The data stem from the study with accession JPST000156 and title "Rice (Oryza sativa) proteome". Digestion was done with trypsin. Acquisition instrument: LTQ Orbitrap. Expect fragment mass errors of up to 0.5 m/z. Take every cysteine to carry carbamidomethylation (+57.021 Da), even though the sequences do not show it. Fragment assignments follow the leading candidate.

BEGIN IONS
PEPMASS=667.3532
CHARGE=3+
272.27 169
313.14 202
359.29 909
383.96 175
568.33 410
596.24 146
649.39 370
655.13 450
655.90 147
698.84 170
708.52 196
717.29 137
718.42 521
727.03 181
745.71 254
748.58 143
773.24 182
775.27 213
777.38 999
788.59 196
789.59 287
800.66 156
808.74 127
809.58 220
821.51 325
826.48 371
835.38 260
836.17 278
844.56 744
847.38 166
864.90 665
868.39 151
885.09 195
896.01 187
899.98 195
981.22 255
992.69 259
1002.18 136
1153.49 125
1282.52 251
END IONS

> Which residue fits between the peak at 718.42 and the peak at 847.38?
Gap of 128.96 observed, consistent with residue mass 129.04 for glutamate (E).

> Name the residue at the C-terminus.
Arginine, written R.

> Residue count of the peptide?
21 residues in total.

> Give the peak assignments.
359.29: y3 | 844.56: y17 2+ | 864.90: b19 2+ | 718.42: y7 | 655.13: b8 | 568.33: b7 | 821.51: b18 2+ | 835.38: y17-H2O 2+ | 1282.52: b14 | 313.14: b4 | 885.09: y18-H2O 2+ | 773.24: y15 2+ | 383.96: b5 | 272.27: y2 | 847.38: y8 | 868.39: b10 | 748.58: b17-H2O 2+ | 717.29: y14 2+ | 808.74: y16 2+ | 1153.49: b13

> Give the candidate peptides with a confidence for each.
AAAVAALSNVLTAEGSSQSPR (near certain, 99%)